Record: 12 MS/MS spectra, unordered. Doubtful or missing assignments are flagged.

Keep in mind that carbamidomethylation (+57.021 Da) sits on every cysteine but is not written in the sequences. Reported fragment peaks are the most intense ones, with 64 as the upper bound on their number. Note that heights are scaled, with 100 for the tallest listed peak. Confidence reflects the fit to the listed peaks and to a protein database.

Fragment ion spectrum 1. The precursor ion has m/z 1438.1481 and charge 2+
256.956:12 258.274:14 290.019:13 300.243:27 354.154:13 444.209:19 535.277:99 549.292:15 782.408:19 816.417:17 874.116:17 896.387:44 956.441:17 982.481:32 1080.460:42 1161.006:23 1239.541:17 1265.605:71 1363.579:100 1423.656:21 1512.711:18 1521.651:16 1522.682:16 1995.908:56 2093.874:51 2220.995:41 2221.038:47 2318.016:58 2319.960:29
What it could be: {"SGELGLPGAPESSTASAPGEPSPPS[Phospho]PPCR[Label:13C(6)]": "low, 50%", "SGELGLPGAPESSTASAPGEPS[Phospho]PPSPPCR[Label:13C(6)]": "low, 40%"}
Positional isomers that this scan does not fully resolve.
Species: Homo sapiens; Neutral mass: 2874.282 Da
Fragment annotation, assuming the first: y4 at 535.277, y7 at 896.387, y9 at 1080.460, y12 at 1363.579, y14 at 1521.651, y20 at 2093.874, b5 at 444.209, b9 at 782.408, b17 at 1512.711, y9-H3PO4 at 982.481, y20-H3PO4 at 1995.908, y23-H3PO4 at 2221.038, b14-H2O at 1265.605, b16-H2O at 1423.656

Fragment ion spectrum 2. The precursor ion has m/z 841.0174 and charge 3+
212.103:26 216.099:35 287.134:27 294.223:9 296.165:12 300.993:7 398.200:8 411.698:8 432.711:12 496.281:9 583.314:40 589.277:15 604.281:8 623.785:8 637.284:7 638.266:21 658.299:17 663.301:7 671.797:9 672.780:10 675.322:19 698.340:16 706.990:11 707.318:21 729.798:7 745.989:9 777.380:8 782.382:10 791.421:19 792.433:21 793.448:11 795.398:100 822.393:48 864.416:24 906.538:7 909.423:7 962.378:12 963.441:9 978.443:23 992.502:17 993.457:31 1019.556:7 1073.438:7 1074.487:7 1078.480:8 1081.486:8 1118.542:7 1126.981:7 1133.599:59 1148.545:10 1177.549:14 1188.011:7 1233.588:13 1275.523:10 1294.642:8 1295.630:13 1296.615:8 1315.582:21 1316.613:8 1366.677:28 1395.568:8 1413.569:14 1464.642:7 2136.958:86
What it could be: {"GLPNGPTHAFSS[Phospho]PSES[Phospho]PDSTVDR[Label:13C(6)]": "fairly high, 85%", "GLPNGPTHAFS[Phospho]SPSES[Phospho]PDSTVDR[Label:13C(6)]": "very low, 10%"}
Positional isomers that this scan does not fully resolve.
Species: Homo sapiens; Neutral mass: 2520.030 Da; Stretches of unproven order: G1-F10, S11-S12, P13-E15, T20-V21, D22-R23
Fragment annotation, assuming the first: y2 at 296.165, y4 at 496.281, y5 at 583.314, y6 at 698.340, y7 at 795.398, y7²⁺ at 398.200, y8 at 962.378, y11 at 1275.523, y11²⁺ at 638.266, b10 at 992.502, y7-H2O at 777.380, y8-H3PO4 at 864.416, y8-H3PO4²⁺ at 432.711, y9-H3PO4 at 993.457, y9-H2O at 1073.438, y11-H3PO4 at 1177.549, y11-H3PO4²⁺ at 589.277, y12-H3PO4²⁺ at 672.780, y21-H3PO4²⁺ at 1126.981, b12-H3PO4 at 1148.545, b14-NH3 at 1413.569, PNGPTH internal at 604.281

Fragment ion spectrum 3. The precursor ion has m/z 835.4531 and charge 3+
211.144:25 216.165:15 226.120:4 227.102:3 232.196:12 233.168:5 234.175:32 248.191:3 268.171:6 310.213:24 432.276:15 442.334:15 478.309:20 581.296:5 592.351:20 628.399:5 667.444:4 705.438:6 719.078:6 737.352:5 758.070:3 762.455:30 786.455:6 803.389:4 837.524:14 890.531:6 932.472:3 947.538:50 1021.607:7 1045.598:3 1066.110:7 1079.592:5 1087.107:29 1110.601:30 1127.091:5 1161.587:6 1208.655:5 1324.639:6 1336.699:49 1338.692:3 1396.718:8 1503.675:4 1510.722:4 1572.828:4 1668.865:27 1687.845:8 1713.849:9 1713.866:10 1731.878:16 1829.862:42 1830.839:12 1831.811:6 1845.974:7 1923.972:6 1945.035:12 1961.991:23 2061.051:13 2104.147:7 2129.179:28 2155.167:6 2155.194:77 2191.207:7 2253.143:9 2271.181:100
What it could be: {"TK[Label:2H(4)]PIVK[Label:2H(4)]PQTS[Phospho]PEYGQGINPISR[Label:13C(6)]": "fairly high, 95%", "TK[Label:2H(4)]PIVK[Label:2H(4)]PQT[Phospho]SPEYGQGINPISR[Label:13C(6)]": "very low, 5%"}
Positional isomers that this scan does not fully resolve.
Species: Homo sapiens; Neutral mass: 2503.337 Da; Stretches of unproven order: T1-K2, P3-I4, P7-S10, P11-E12, G14-Q15, P19-I20, S21-R22
Fragment annotation, assuming the first: y2 at 268.171, y4 at 478.309, y5 at 592.351, y6 at 705.438, y7 at 762.455, y9 at 947.538, y10 at 1110.601, y12 at 1336.699, y16 at 1829.862, y17 at 1961.991, y18 at 2061.051, y20 at 2271.181, b2 at 234.175, y16-H3PO4 at 1731.878, y20-H2O at 2253.143, y20-H3PO4²⁺ at 1087.107, y20-H2O²⁺ at 1127.091, b2-H2O at 216.165, PI internal at 211.144, PQ internal at 226.120, PE internal at 227.102, VK[Label:2H(4)] internal at 232.196, PIV internal at 310.213, K[Label:2H(4)]PIV internal at 442.334, PIVK[Label:2H(4)]PQ internal at 667.444

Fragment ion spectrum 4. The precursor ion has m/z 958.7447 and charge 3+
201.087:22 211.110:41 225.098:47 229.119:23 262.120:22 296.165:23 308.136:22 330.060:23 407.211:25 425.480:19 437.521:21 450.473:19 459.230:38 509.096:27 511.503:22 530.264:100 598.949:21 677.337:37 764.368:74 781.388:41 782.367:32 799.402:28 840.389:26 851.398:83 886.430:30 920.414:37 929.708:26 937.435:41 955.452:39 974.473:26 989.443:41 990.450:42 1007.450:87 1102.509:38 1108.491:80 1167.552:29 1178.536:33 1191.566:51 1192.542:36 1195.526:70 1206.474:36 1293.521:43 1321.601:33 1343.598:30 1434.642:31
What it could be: {"SHTVTTTASSFAENFSTSS[Phospho]SSFAYDR[Label:13C(6)]": "fairly high, 90%"}
Species: Homo sapiens; Neutral mass: 2873.212 Da; Stretches of unproven order: S1-H2, T3-A8, S10-A12, E13-N14, T17-S19, D25-R26
Fragment annotation: y2 at 296.165, y3 at 459.230, y4 at 530.264, y5 at 677.337, y6 at 764.368, y7 at 851.398, y10 at 1206.474, y11 at 1293.521, b2 at 225.098, b8 at 799.402, b9 at 886.430, b12 at 1191.566, b14 at 1434.642, y8-H3PO4 at 920.414, y9-H3PO4 at 1007.450, y10-H3PO4 at 1108.491, y11-H3PO4 at 1195.526, y18-H3PO4²⁺ at 989.443, b3-H2O at 308.136, b4-H2O at 407.211, b8-H2O at 781.388, b10-H2O at 955.452, b11-H2O at 1102.509, b15-H2O²⁺ at 782.367, AE internal at 201.087, NF internal at 262.120

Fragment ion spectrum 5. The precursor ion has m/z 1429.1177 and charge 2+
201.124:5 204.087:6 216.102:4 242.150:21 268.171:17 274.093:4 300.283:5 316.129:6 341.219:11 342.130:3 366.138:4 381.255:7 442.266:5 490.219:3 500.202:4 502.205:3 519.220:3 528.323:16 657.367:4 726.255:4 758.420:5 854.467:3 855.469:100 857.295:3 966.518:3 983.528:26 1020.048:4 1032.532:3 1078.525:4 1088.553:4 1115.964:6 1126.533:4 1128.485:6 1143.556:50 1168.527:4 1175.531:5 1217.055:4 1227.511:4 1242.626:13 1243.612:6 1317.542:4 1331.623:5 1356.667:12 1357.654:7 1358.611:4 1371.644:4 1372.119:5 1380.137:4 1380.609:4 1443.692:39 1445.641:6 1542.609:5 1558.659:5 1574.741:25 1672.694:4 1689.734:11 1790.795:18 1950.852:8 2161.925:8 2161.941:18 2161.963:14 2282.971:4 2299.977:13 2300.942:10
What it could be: {"LQVTSS[Phospho]PNCTDMSNVCQPTEFISR[Label:13C(6)]": "medium, 75%", "LQVTS[Phospho]SPNCTDMSNVCQPTEFISR[Label:13C(6)]": "very low, 25%"}
Positional isomers that this scan does not fully resolve.
Species: Homo sapiens; Neutral mass: 2856.221 Da
Fragment annotation, assuming the first: y2 at 268.171, y3 at 381.255, y4 at 528.323, y5 at 657.367, y6 at 758.420, y7 at 855.469, y8 at 983.528, y9 at 1143.556, y10 at 1242.626, y11 at 1356.667, y12 at 1443.692, y13 at 1574.741, y16 at 1950.852, y18 at 2161.941, b2 at 242.150, b3 at 341.219, b4 at 442.266, y9-NH3 at 1126.533, prec-H3PO4²⁺ at 1380.137, VT internal at 201.124, NVCQ internal at 502.205

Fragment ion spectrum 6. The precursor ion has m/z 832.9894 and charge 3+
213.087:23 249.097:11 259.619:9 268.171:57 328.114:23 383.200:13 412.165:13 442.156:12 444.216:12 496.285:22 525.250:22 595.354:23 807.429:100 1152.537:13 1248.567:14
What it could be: {"QHYLS[Phospho]S[Phospho]EDEPDDNPDVLDSR[Label:13C(6)]": "medium, 80%", "QHY[Phospho]LS[Phospho]SEDEPDDNPDVLDSR[Label:13C(6)]": "very low, 5%", "QHY[Phospho]LSS[Phospho]EDEPDDNPDVLDSR[Label:13C(6)]": "very low, 5%"}
Positional isomers that this scan does not fully resolve.
Species: Homo sapiens; Neutral mass: 2495.946 Da
Fragment annotation, assuming the first: y2 at 268.171, y3 at 383.200, y4 at 496.285, y5 at 595.354, y7 at 807.429, y11 at 1248.567, b2-NH3 at 249.097, b3-NH3 at 412.165, b4-NH3 at 525.250, PD internal at 213.087, PDD internal at 328.114, PDDN internal at 442.156

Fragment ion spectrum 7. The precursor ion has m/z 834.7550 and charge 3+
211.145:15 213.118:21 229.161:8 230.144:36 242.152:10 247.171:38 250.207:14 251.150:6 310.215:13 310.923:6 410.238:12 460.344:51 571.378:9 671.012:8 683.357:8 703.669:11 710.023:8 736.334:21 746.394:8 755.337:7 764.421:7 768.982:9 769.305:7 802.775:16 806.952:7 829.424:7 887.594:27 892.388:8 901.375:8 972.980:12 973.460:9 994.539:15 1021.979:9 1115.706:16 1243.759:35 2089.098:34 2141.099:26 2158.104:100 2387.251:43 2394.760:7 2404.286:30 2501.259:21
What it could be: {"NK[Label:2H(4)]S[Phospho]TSSAMSGSHQDLSVIQPIVK[Label:2H(4)]": "very low, 35%", "NK[Label:2H(4)]ST[Phospho]SSAMSGSHQDLSVIQPIVK[Label:2H(4)]": "very low, 25%", "NK[Label:2H(4)]STS[Phospho]SAMSGSHQDLSVIQPIVK[Label:2H(4)]": "very low, 5%", "NK[Label:2H(4)]STSSAMS[Phospho]GSHQDLSVIQPIVK[Label:2H(4)]": "very low, 5%", "another sequence or form": "very low, 30%"}
Positional isomers that this scan does not fully resolve.
Neutral mass: 2501.243 Da
Fragment annotation, assuming the first: y2 at 250.207, y4 at 460.344, y8 at 887.594, y10 at 1115.706, y11 at 1243.759, y19²⁺ at 994.539, y20 at 2089.098, b2 at 247.171, b17²⁺ at 901.375, b19²⁺ at 1021.979, y5-NH3 at 571.378, y21-H3PO4 at 2158.104, b2-H2O at 229.161, b2-NH3 at 230.144, b17-H2O²⁺ at 892.388, b19-H3PO4²⁺ at 972.980, PI internal at 211.145, IQ internal at 242.152, PIV internal at 310.215

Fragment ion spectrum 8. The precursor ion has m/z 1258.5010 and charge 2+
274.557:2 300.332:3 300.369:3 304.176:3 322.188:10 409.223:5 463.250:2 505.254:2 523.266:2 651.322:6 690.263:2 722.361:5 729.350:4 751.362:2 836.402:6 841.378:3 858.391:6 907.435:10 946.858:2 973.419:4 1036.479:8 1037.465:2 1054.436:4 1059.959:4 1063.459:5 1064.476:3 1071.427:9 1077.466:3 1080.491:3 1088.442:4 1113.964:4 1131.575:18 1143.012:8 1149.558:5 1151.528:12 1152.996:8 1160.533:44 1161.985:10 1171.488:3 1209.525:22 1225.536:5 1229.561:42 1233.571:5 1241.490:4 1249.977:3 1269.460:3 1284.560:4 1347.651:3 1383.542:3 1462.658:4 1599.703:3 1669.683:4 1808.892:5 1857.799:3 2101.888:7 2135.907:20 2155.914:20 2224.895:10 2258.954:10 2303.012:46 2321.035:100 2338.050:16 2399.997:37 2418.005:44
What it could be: {"ALHSNQANAELT[Phospho]DDEHENES[Phospho]K[Label:2H(4)]": "high, 99%"}
Species: Homo sapiens; Neutral mass: 2514.987 Da; Stretches of unproven order: A1-H3, T12-H16, E17-K21
Fragment annotation: y5 at 690.263, b3 at 322.188, b4 at 409.223, b5 at 523.266, b6 at 651.322, b7 at 722.361, b8 at 836.402, b9 at 907.435, b10 at 1036.479, b11 at 1149.558, y4-H3PO4 at 463.250, y6-H3PO4 at 729.350, y7-H3PO4 at 858.391, y8-H3PO4 at 973.419, y9-H3PO4 at 1088.442, y10-H3PO4 at 1269.460, b3-H2O at 304.176, b5-H2O at 505.254, b11-H2O at 1131.575, b13-H3PO4 at 1347.651, b14-H3PO4 at 1462.658, b17-H3PO4 at 1857.799, prec-H3PO4²⁺ at 1209.525, prec-NH3²⁺ at 1249.977

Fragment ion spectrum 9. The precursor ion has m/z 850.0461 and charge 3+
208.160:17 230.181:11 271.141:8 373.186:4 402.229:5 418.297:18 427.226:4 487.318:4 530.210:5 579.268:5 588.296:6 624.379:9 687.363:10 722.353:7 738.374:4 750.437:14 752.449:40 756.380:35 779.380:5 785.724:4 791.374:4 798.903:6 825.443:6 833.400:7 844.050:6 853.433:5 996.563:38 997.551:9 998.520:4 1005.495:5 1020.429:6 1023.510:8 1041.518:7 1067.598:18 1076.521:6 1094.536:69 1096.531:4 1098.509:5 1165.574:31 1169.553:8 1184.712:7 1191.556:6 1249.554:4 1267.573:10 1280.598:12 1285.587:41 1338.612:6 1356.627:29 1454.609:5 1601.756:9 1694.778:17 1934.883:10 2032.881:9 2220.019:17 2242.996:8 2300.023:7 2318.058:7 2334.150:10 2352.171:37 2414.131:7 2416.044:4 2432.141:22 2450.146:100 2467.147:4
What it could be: {"K[Label:2H(4)]PGDGEVS[Phospho]PSTEDAPFQHS[Phospho]PLGK[Label:2H(4)]": "high, 99%"}
Species: Homo sapiens; Neutral mass: 2547.116 Da; Stretches of unproven order: K1-P2, G3-D4, G5-E6, P9-E12, P15-Q17, H18-S19, P20-L21, G22-K23
Fragment annotation: y2 at 208.160, y4 at 418.297, y6 at 722.353, y9 at 1094.536, y10 at 1165.574, y11 at 1280.598, y15 at 1694.778, b2 at 230.181, b4 at 402.229, b6 at 588.296, b7 at 687.363, b14 at 1454.609, y5-H3PO4 at 487.318, y6-H3PO4 at 624.379, y9-H3PO4 at 996.563, y9-H2O at 1076.521, y10-H3PO4 at 1067.598, y15-H3PO4²⁺ at 798.903, b8-H3PO4 at 756.380, b9-H3PO4 at 853.433, b9-H3PO4²⁺ at 427.226, b10-H2O at 1020.429, b11-H3PO4 at 1041.518, b13-H3PO4 at 1285.587, b14-H3PO4 at 1356.627, b19-H3PO4 at 2032.881, b21-H3PO4 at 2242.996, b22-H3PO4 at 2300.023, prec-H2O³⁺ at 844.050, PFQ internal at 373.186, PSTED internal at 530.210

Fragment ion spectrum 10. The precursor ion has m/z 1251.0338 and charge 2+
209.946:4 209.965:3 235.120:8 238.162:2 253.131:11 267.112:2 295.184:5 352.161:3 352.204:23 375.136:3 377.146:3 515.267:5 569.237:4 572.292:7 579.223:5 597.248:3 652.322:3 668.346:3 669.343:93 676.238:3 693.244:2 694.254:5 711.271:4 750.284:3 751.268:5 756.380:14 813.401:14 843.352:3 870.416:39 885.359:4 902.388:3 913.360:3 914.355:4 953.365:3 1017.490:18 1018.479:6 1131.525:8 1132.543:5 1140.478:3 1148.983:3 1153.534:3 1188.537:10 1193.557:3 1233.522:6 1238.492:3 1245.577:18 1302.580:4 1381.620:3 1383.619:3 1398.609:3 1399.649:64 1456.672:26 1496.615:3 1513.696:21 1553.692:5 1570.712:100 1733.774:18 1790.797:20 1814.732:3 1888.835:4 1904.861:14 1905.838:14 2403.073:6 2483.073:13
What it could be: {"GFGDGYNGYGGGPGGGNFGGSPGYGGGR[Label:13C(6)]": "high, 99%"}
Species: Homo sapiens; Neutral mass: 2500.053 Da; Stretches of unproven order: G1-F2, G3-D4, G5-Y6, G27-R28
Fragment annotation: y2 at 238.162, y3 at 295.184, y4 at 352.204, y5 at 515.267, y6 at 572.292, y7 at 669.343, y8 at 756.380, y9 at 813.401, y10 at 870.416, y11 at 1017.490, y12 at 1131.525, y13 at 1188.537, y14 at 1245.577, y15 at 1302.580, y16 at 1399.649, y17 at 1456.672, y18 at 1513.696, y19 at 1570.712, y20 at 1733.774, y21 at 1790.797, y22 at 1904.861, y26²⁺ at 1148.983, b4 at 377.146, b7 at 711.271, y7-NH3 at 652.322, y16-H2O at 1381.620, y19-NH3 at 1553.692, y26-NH3²⁺ at 1140.478, b6-H2O at 579.223, b7-NH3 at 694.254, b8-H2O at 750.284, b8-NH3 at 751.268, b9-H2O at 913.360, b14-H2O at 1238.492, b21-H2O at 1814.732

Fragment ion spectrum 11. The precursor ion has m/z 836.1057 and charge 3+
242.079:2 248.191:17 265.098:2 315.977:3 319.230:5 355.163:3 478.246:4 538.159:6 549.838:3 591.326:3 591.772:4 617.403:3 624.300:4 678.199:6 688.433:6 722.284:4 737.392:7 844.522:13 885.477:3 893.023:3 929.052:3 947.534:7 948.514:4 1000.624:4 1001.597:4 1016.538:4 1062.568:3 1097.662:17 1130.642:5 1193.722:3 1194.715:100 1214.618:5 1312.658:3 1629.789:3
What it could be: {"T[Phospho]PSGDLAITEK[Label:2H(4)]DPPGVGVAGVAAAPK[Label:2H(4)]": "medium, 65%", "TPS[Phospho]GDLAITEK[Label:2H(4)]DPPGVGVAGVAAAPK[Label:2H(4)]": "very low, 25%"}
Positional isomers that this scan does not fully resolve.
Species: Homo sapiens; Neutral mass: 2505.295 Da
Fragment annotation, assuming the first: y2 at 248.191, y3 at 319.230, y7 at 617.403, y8 at 688.433, y10 at 844.522, y12 at 1000.624, y13 at 1097.662, y14 at 1194.715, y19²⁺ at 893.023, b5 at 538.159, b7 at 722.284, b7-H3PO4 at 624.300, b8-H3PO4 at 737.392, b12-H3PO4 at 1214.618, TEK[Label:2H(4)]D internal at 478.246

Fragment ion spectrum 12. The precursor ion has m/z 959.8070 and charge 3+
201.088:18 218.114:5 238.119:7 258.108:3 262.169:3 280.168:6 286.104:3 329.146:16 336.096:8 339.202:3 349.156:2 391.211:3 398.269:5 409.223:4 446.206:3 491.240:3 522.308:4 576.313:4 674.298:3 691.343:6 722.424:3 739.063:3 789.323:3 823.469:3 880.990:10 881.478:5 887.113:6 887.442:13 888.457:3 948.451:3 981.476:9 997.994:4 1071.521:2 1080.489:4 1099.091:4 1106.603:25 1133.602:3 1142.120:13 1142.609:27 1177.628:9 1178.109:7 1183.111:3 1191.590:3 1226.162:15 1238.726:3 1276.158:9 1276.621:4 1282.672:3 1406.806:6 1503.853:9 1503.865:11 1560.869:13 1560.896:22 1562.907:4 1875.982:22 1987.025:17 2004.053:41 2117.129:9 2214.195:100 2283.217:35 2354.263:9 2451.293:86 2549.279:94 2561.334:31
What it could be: {"AEQPAS[Phospho]PLQDAEGPPAK[Label:2H(4)]PWTSLLEEK[Label:2H(4)]": "high, 99%"}
Species: Homo sapiens; Neutral mass: 2876.399 Da; Stretches of unproven order: A1-E2, P4-S6, A11-E12, P15-A16, P18-W19, S21-L22, E24-K26
Fragment annotation: y3 at 409.223, y4 at 522.308, y6 at 722.424, y7 at 823.469, y9 at 1106.603, y10 at 1238.726, y12 at 1406.806, y13 at 1503.865, y14 at 1560.896, y16²⁺ at 880.990, y17 at 1875.982, y18 at 2004.053, y19 at 2117.129, y20 at 2214.195, y23 at 2549.279, b2 at 201.088, b3 at 329.146, y2-H2O at 262.169, y3-H2O at 391.211, y18-NH3 at 1987.025, y20-NH3²⁺ at 1099.091, y21-H3PO4 at 2283.217, y21-H3PO4²⁺ at 1142.120, y22-H3PO4 at 2354.263, y22-H3PO4²⁺ at 1177.628, y23-H3PO4 at 2451.293, y23-H3PO4²⁺ at 1226.162, EQ internal at 258.108, PAS[Phospho] internal at 336.096, PLQ internal at 339.202, PPAK[Label:2H(4)] internal at 398.269

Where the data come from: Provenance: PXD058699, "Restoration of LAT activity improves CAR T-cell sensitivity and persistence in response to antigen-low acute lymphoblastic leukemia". In terms of species, the sample is from Homo sapiens. The proteins had been digested by trypsin. The data come from Q Exactive HF-X. Peaks come from MaxQuant's processed lists, in which most multiply charged fragments are given as 1+.